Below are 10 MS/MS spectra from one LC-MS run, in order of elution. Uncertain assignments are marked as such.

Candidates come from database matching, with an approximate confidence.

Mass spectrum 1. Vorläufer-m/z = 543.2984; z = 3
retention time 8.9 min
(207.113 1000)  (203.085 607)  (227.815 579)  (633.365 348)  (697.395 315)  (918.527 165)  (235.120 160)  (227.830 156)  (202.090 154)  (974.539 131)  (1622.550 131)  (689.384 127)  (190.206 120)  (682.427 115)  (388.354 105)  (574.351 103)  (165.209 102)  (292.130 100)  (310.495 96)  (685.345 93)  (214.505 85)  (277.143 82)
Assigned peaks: y6+ 574.351, y7+ +D 689.384, y9+ +TK 918.527, y12++ +PHI 633.365, y14++ +GA 697.395, b3+ +SFG 292.130, a2+ 207.113, int PH 235.120
Proposed sequence: SFGAPHITKDGVTVAK - high
Calculated mass: 1626.8730 Da; Cleavages seen: 6 of 15

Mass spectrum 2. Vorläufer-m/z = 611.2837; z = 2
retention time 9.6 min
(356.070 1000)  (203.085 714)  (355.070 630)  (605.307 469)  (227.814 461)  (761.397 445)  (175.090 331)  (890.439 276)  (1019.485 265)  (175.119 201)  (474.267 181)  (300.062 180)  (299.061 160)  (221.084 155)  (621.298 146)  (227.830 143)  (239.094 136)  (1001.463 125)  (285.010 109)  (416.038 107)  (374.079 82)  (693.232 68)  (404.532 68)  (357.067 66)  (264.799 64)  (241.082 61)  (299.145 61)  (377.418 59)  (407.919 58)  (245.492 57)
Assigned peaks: y1+ +R 175.119, y4+ +AVE 474.267, y5+ +M 605.307, y7+ +GV 761.397, y8+ +E 890.439, y9+ +E 1019.485, b2+ +AM 203.085, y9-H2O+ 1001.463, a2+ 175.090
Proposed sequence: AMEEGVMAVER - very high
Calculated mass: 1220.5529 Da; Cleavages seen: 6 of 10

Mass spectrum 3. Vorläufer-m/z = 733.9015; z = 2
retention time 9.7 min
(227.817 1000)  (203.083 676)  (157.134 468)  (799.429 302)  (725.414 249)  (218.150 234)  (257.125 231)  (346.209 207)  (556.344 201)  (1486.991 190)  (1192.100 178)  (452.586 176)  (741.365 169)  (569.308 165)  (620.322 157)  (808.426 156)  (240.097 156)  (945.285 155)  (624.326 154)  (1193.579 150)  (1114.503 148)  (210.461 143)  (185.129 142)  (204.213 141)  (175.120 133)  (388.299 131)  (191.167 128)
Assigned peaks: y3+ +AQK 346.209, y5+ +PL 556.344, y7+ +EN 799.429, b2+ +AI 185.129, b5+ +QQQ 569.308, a2+ 157.134
Proposed sequence: AIQQQVENPLAQK - high
Calculated mass: 1465.7889 Da; Cleavages seen: 5 of 12

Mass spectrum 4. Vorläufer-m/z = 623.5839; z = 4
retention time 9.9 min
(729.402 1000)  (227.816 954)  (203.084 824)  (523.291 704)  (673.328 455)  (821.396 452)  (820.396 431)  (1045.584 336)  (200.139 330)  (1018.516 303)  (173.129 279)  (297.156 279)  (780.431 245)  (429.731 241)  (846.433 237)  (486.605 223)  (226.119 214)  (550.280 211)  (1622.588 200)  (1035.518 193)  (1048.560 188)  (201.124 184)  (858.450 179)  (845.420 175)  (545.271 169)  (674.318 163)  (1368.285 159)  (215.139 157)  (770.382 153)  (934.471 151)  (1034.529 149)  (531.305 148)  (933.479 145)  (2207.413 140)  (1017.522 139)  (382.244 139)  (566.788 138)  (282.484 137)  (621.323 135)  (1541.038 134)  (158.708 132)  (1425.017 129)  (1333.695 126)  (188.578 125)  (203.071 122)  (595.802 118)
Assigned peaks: y6+ 550.280, y7+ +A 621.323, y9+ +EA 821.396, y11+ +KV 1048.560, y15++ 729.402, y15+++ 486.605, b6+ 673.328, b7+ +F 820.396, b8+ +L 933.479, b9+ +T 1034.529, y2-H2O+ 200.139, y2-NH3+ 201.124, int PQA 297.156
Proposed sequence: TRTANEFLTPQAIKVEAASGTSAK - high
Calculated mass: 2490.3078 Da; Cleavages seen: 8 of 23

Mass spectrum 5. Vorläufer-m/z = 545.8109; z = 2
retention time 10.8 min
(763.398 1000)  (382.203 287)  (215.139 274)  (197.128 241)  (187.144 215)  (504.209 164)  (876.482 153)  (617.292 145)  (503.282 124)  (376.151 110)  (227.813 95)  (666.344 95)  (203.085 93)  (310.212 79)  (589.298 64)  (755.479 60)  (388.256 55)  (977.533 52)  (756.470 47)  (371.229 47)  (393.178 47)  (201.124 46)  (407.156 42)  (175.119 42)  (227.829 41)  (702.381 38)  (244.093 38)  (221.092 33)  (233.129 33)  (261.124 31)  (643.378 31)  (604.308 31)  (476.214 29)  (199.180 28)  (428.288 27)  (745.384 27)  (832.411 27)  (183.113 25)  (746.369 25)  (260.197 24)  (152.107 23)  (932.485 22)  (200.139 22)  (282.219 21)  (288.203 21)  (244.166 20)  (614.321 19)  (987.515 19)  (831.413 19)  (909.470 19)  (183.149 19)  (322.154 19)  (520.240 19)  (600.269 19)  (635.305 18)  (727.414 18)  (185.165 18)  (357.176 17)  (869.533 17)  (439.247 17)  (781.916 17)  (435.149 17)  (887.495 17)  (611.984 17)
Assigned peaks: y2+ +LK 260.197, y3+ +Q 388.256, y4+ +D 503.282, y5+ +Y 666.344, y6+ +P 763.398, y6++ 382.203, y7+ +I 876.482, y8+ +T 977.533, b2+ +LT 215.139, y3-NH3+ 371.229, y6-H2O+ 745.384, y6-NH3+ 746.369, b2-H2O+ 197.128, b3-H2O+ 310.212, a2+ 187.144, int PY-CO 233.129, int DQ 244.093, int PY 261.124, int DQL 357.176, int PYD 376.151, int YDQ 407.156, int PYDQ 504.209, int YDQL 520.240, int PYDQL 617.292
Proposed sequence: LTIPYDQLK - very high
Calculated mass: 1089.6070 Da; Cleavages seen: 7 of 8

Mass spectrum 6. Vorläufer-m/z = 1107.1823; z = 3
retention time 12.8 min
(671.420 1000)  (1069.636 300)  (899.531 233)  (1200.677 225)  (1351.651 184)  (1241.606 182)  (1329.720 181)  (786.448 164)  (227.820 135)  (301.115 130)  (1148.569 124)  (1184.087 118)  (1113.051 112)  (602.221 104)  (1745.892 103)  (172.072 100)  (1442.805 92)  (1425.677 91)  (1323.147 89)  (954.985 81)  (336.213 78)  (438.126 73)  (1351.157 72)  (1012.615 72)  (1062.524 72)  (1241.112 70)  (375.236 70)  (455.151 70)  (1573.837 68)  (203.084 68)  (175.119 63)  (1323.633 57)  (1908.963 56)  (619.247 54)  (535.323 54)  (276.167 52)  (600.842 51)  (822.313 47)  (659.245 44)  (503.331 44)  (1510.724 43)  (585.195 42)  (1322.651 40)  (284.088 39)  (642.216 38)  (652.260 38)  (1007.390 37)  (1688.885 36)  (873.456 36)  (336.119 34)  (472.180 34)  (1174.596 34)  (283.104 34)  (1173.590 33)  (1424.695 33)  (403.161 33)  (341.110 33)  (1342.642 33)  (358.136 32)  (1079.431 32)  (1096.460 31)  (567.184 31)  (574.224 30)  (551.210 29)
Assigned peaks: y1+ +R 175.119, y2+ +T 276.167, y3+ +V 375.236, y4+ +K 503.331, y6+ +PA 671.420, y6++ 336.213, y7+ +D 786.448, y8+ +L 899.531, y9+ +I 1012.615, y10+ +G 1069.636, y10++ 535.323, y11+ +M 1200.677, y11++ 600.842, y12+ +E 1329.720, y13+ +L 1442.805, y14+ +M 1573.837, y15+ +D 1688.885, y16+ +G 1745.892, y16++ 873.456, y17+ +Y 1908.963, y17++ 954.985, y19++ +SQ 1062.524, y20++ +T 1113.051, y21++ +A 1148.569, y22++ +A 1184.087, y23++ +N 1241.112, y24++ +Y 1322.651, y25++ +G 1351.157, y26++ +F 1424.695, b2+ +NG 172.072, b3+ +E 301.115, b4+ +G 358.136, b5+ +N 472.180, b6+ +F 619.247, y25-NH3++ 1342.642, b3-H2O+ 283.104, b3-NH3+ 284.088, b4-NH3+ 341.110, b5-NH3+ 455.151, b6-NH3+ 602.221, b7-NH3+ 659.245, b8-NH3+ 822.313, b10-NH3+ 1007.390, int YGD 336.119, y23++ 13C 1241.606, y24++ 13C 1323.147, y25++ 13C 1351.651
Proposed sequence: NGEGNFGYNAATSQYGDMLEMGILDPAKVTR - very high
Calculated mass: 3318.5285 Da; Cleavages seen: 27 of 30

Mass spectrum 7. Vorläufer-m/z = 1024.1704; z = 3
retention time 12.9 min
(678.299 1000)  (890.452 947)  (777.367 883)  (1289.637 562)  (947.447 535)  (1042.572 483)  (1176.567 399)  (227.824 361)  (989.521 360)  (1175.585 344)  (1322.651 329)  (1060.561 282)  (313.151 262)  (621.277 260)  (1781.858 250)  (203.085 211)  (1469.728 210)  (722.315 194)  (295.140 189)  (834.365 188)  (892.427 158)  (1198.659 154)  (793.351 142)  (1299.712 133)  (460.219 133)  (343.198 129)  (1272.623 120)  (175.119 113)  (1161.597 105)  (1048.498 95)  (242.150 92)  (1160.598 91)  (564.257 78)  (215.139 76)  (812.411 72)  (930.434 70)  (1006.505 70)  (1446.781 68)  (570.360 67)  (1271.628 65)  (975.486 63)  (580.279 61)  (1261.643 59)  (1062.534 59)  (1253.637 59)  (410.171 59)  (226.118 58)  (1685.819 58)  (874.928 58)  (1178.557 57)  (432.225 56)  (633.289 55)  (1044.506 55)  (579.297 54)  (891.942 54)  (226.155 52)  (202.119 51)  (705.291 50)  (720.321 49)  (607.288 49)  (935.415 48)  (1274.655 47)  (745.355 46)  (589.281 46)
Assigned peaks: y1+ +R 175.119, y6+ 564.257, y7+ +G 621.277, y8+ +G 678.299, y9+ +V 777.367, y10+ +I 890.452, y11+ +V 989.521, y12+ +A 1060.561, y13+ +D 1175.585, y14+ +F 1322.651, y15+ +F 1469.728, y18+ +PSQ 1781.858, b3+ +GAL 242.150, b4+ +T 343.198, b8+ 812.411, b9+ +Y 975.486, b12+ +SNI 1289.637, b16++ 874.928, y13-H2O++ 579.297, y23-H2O++ 1178.557, b10-H2O+ 1044.506, b12-H2O+ 1271.628, b12-NH3+ 1272.623, a12+ 1261.643, int LT 215.139, int PK 226.155, int PSQ-H2O 295.140, int PSQ 313.151, int FFD 410.171, int PSQF 460.219, int PSQFF 607.288, int PKEDY 633.289, int PKEDYS 720.321, int PSQFFD 722.315
Proposed sequence: GALTPKEDYSNIPSQFFDAVIVGGGGSGMR - very high
Calculated mass: 3069.4866 Da; Cleavages seen: 16 of 29

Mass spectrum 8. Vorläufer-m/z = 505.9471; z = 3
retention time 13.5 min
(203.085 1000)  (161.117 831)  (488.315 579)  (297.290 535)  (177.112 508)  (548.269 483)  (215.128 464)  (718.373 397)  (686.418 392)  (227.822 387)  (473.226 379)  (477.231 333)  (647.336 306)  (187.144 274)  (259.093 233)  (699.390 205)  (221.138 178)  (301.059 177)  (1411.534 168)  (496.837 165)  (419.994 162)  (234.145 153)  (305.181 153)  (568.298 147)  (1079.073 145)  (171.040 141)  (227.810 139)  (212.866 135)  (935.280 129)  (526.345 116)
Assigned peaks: y2+ +SK 234.145, y3+ +A 305.181, y5+ +GD 477.231, y6+ +A 548.269, y7+ +V 647.336, y8+ +A 718.373, b4+ 473.226, b6+ +II 699.390, b5-H2O+ 568.298, a2+ 187.144
Proposed sequence: TLEEIIVAVAGDASK - very high
Calculated mass: 1514.8192 Da; Cleavages seen: 8 of 14

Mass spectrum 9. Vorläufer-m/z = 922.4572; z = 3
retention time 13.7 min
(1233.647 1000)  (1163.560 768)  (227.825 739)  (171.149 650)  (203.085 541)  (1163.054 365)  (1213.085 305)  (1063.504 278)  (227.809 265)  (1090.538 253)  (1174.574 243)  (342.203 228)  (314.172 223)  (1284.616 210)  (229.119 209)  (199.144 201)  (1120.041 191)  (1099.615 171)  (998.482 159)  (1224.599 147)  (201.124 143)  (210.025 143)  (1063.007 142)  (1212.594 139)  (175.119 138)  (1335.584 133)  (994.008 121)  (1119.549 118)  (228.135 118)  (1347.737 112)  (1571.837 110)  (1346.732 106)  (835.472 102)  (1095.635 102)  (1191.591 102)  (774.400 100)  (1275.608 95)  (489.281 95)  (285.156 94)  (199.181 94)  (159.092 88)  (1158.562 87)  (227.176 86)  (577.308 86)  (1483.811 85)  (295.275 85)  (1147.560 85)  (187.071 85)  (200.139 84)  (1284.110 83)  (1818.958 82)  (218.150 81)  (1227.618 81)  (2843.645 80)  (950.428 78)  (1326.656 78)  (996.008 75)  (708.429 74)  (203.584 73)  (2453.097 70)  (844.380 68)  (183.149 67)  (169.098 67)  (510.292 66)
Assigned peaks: y1+ +R 175.119, y4+ +NIS 489.281, y10+ 1233.647, y11+ +L 1346.732, y17++ 996.008, y20++ +DGM 1147.560, y23++ +DAS 1284.110, b2+ +VV 199.144, b3+ +D 314.172, a2+ 171.149, y23++ 13C 1284.616, y11+ 13C 1347.737
Proposed sequence: VVDASDGMTATFSHLPYEILENISR - low; VVDASDGMTATFSHIPYEILENISR - low
The sequence fits with Ile and with Leu.

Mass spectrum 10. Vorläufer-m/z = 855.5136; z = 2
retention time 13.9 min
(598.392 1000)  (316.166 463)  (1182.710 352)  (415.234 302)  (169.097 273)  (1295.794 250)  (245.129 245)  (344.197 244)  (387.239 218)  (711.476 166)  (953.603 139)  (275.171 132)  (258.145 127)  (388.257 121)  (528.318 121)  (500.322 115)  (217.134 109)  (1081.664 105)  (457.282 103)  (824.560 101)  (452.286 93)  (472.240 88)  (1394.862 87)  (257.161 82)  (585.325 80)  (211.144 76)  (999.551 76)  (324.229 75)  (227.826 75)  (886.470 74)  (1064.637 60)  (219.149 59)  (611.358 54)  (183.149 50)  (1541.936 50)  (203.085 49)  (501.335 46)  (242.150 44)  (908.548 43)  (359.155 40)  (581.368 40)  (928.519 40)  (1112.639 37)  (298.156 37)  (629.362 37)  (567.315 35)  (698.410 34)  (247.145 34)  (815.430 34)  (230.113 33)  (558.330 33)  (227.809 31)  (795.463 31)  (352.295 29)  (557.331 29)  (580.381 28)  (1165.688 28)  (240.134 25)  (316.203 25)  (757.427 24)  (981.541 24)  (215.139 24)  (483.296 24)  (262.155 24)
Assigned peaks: y2+ +QK 275.171, y3+ +L 388.257, y4+ +L 501.335, y5+ +P 598.392, y6+ +L 711.476, y7+ +L 824.560, y8+ +E 953.603, y9+ +Q 1081.664, y10+ +T 1182.710, y11+ +L 1295.794, y12+ +V 1394.862, y13+ +F 1541.936, b2+ +AP 169.097, b3+ +F 316.166, b4+ +V 415.234, b5+ +L 528.318, b6+ +T 629.362, b7+ +Q 757.427, b8+ +E 886.470, b9+ +L 999.551, b10+ +L 1112.639, y2-H2O+ 257.161, y2-NH3+ 258.145, y5-NH3+ 581.368, y9-NH3+ 1064.637, y10-NH3+ 1165.688, b3-H2O+ 298.156, b6-H2O+ 611.358, b9-H2O+ 981.541, a4+ 387.239, a5+ 500.322, int LP-CO 183.149, int LP 211.144, int LT 215.139, int PF-CO 217.134, int FV-CO 219.149, int TQ 230.113, int LQ 242.150, int PF 245.129, int FV 247.145, int LLP 324.229, int PFV 344.197, int TQE 359.155, int PLLQ 452.286, int PFVL 457.282, int LTQE 472.240, int PFVLT 558.330
Proposed sequence: APFVLTQELLPLLQK - very high
Calculated mass: 1709.0127 Da; Cleavages seen: 12 of 14

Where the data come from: The proteins had been digested by trypsin. Instrument = Orbitrap Exploris 240.